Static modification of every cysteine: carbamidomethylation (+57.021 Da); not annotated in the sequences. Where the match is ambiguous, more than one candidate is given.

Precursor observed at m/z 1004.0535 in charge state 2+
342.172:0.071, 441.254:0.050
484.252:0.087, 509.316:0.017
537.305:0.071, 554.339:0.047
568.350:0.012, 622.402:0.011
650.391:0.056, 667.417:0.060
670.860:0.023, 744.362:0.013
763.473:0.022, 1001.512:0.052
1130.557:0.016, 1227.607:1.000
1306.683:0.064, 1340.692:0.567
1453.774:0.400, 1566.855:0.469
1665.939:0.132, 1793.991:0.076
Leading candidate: NVGAVLILPEGFELAPPDR (0.99)
PTMs: none | Calculated mass: 2006.0837 Da | Share of listed intensity explained: 94% | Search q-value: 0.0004 | Order not shown by the fragments: N1-V2, G3-A4, G11-A15, P16-R19
Peak identities: y11 1227.607, y12 1340.692, y14 1566.855, y13 1453.774, y15 1665.939, y4 484.252, y17 1793.991, b6-NH3 537.305, b7 667.417, b7-NH3 650.391, y9 1001.512, b5 441.254, b6 554.339, y12++ 670.860, b8-NH3 763.473, y10 1130.557

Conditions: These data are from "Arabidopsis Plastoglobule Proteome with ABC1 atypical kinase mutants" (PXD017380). Organism of origin: Arabidopsis thaliana. The sample: strain: Col-0; time: 2.5 weeks growth; medium: soil, 16 hour photoperiod. The digest was prepared with trypsin. Spectra from Q Exactive.